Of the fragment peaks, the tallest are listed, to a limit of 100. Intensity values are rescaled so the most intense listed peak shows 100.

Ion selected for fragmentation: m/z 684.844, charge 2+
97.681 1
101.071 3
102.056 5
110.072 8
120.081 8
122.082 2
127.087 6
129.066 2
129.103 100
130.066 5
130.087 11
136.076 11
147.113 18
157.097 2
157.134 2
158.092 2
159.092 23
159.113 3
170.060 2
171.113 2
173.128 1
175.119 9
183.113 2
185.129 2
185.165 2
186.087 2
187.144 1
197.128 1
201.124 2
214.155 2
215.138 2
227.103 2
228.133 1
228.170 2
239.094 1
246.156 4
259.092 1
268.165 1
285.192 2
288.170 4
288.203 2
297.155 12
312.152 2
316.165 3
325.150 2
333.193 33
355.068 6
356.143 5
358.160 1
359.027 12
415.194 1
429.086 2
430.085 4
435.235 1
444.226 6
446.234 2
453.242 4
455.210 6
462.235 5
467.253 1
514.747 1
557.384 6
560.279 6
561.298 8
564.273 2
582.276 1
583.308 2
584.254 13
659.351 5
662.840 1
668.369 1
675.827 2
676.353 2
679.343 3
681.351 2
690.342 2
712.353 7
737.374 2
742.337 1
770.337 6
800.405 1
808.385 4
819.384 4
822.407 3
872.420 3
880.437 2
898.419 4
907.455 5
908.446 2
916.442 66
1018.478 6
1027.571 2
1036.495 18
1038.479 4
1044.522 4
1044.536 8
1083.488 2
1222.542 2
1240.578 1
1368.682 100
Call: (-17.03)-QGGVKPEEVEWK
Assignment confidence: confident
Formula: C62H93N15O20; Share of listed intensity explained: 71%; Cleavages seen: 8 of 11; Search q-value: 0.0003; Order not fixed by the main ion series: Q1-V4
Interpreted peaks: 101.071 Imm-Q | 102.056 Imm-E | 129.103 y1-H2O | 130.087 y1-NH3 | 147.113 y1 | 159.092 Imm-W | 285.192 GVK internal | 297.155 a4 | 316.165 y2-NH3 | 325.150 b4 | 333.193 y2 | 356.143 PEE internal | 358.160 EEV internal | 435.235 b5-H2O | 444.226 y3-H2O | 453.242 b5 | 455.210 PEEV internal | 462.235 y3 | 561.298 y4 | 584.254 PEEVE internal | 679.343 b7 | 690.342 y5 | 770.337 PEEVEW internal | 808.385 b8 | 819.384 y6 | 898.419 y7-H2O | 907.455 b9 | 916.442 y7 | 1018.478 b10-H2O | 1036.495 b10 | 1044.536 y8 | 1368.682 parent

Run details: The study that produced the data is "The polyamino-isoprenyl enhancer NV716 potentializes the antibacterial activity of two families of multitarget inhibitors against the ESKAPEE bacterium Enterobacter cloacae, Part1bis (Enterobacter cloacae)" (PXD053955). Sample species: Enterobacter cloacae. Experimental condition: strain: ATCC 23355; material: cell lysate; extract: streptavidin enrichment of click-labelled proteins. The peptides come from proteins digested with trypsin. The instrument in this experiment was Q Exactive Plus. Charge deconvolution was applied to those fragments whose charge was readable.